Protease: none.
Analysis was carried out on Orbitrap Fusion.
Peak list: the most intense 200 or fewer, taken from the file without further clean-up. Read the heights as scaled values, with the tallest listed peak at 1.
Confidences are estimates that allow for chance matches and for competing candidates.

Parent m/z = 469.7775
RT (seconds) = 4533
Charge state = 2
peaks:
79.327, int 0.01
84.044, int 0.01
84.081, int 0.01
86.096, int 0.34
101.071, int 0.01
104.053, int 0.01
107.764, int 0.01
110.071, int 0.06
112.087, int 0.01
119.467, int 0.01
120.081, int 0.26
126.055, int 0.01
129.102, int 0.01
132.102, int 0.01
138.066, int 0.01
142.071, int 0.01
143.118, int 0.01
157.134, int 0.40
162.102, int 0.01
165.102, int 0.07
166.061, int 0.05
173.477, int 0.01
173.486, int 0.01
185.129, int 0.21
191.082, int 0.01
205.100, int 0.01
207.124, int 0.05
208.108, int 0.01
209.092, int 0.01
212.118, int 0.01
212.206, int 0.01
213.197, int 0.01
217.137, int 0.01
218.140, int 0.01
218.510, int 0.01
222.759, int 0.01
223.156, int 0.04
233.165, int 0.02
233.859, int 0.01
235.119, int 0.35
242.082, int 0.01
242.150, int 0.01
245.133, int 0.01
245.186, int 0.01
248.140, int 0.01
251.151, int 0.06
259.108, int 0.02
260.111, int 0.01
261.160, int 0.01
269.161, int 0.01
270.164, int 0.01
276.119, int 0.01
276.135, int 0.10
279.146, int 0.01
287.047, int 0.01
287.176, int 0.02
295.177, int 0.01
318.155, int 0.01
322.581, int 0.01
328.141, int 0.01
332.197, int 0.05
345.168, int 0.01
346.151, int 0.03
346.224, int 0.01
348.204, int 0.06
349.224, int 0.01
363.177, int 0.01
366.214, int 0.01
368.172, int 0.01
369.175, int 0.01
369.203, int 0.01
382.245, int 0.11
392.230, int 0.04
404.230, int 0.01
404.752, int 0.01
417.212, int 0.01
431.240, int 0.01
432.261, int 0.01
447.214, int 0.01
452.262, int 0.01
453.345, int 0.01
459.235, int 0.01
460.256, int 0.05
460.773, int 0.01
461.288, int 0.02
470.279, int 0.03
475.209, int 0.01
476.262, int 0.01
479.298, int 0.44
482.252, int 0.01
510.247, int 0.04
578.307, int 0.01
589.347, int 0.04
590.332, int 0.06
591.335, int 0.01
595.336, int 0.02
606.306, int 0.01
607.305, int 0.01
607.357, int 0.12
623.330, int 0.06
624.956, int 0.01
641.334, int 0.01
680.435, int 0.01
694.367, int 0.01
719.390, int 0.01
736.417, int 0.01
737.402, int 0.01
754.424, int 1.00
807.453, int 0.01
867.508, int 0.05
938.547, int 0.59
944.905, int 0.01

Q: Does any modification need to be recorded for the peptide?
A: Nope.

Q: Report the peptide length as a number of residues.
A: Length: 8 residues.

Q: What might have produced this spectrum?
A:
1. ALFQPHLI (0.99)

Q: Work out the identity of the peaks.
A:
- y6, 754.42
- precursor, 938.55
- y4, 479.30
- a2, 157.13
- internal PH, 235.12
- immonium L/I, 86.10
- immonium F, 120.08
- b2, 185.13
- y5, 607.36
- y3, 382.25
- internal FQ, 276.14
- y5-NH3, 590.33
- internal PHL, 348.20
- immonium H, 110.07
- internal HL, 251.15
- internal PH-CO, 207.12
- y7, 867.51
- b4, 460.26
- b3, 332.20
- internal HL-CO, 223.16
- internal FQPH, 510.25
- internal LF-CO, 233.17
- y4-H2O, 461.29
- immonium Q, 101.07
- y2, 245.19
- y6-NH3, 737.40
- y1, 132.10
- b7++, 404.23
- b6, 694.37
- immonium Q-NH3, 84.04
- precursor-H2O++, 460.77
- internal LF, 261.16
- b7, 807.45
- y6-NH3++, 369.20
- internal QPH, 363.18
- internal FQ-CO, 248.14
- internal QPHL, 476.26
- a4, 432.26
- y5-NH3 isotope, 591.34

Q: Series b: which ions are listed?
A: b2, b3, b4, b6 and b7.

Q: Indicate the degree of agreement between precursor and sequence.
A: Theoretical m/z = 469.7765, thus error = +2.0 ppm.

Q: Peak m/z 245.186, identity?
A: The signal at m/z 245.186 corresponds to y2, namely the last 2 residues (LI), charge 1+.

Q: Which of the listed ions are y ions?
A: y1, y2, y3, y4, y5, y6 and y7.